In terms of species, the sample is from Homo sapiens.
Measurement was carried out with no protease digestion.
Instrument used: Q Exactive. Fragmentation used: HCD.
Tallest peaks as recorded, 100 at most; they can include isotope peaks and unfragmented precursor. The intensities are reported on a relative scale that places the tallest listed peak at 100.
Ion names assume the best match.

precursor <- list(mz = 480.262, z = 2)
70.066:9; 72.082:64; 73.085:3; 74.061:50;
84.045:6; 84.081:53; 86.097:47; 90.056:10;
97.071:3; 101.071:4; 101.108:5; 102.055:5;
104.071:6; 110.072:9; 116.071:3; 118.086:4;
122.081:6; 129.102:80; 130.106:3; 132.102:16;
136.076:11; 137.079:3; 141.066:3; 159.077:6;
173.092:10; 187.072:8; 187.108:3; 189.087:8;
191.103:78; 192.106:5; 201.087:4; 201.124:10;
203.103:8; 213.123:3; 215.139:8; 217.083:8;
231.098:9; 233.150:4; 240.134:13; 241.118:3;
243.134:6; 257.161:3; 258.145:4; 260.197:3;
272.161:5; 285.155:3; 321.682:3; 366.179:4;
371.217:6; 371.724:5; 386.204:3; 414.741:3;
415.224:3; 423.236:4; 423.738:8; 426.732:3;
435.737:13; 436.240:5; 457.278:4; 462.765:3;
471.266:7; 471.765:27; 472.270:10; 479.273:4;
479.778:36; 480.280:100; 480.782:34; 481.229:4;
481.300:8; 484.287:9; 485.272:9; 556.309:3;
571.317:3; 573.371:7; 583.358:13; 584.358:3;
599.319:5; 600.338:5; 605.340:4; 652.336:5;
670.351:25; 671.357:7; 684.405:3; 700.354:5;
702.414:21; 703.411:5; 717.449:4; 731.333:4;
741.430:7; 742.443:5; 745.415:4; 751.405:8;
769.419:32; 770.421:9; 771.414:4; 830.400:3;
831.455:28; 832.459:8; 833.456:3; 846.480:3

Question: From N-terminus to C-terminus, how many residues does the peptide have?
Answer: The peptide has 11 residues.

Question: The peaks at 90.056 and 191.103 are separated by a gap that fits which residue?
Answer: Gap 101.047: threonine (T), residue mass 101.048.

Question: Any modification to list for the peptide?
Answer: No reportable modification.

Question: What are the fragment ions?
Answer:
90.06 y1 +A
191.10 y2 +T
187.07 b2 +GE
485.27 b5 +KGI
599.32 b7 +GG
670.35 b8 +A
769.42 b9 +V
435.74 b10^2 +T
173.09 y2-H2O
272.16 y3-H2O
652.34 b8-H2O
751.41 b9-H2O
426.73 b10-H2O^2
159.08 a2
457.28 a5
571.32 a7
741.43 a9
285.16 int. GIGG
72.08 Imm-V
74.06 Imm-T
84.05 Imm-E-H2O
84.08 Imm-K-NH3
86.10 Imm-L/I
101.11 Imm-K
102.06 Imm-E
73.09 Imm-V 13C
192.11 y2 13C
436.24 b10^2 13C
671.36 b8 13C
770.42 b9 13C

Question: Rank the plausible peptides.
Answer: GEKGIGGAVTA
How sure: very strong, 99%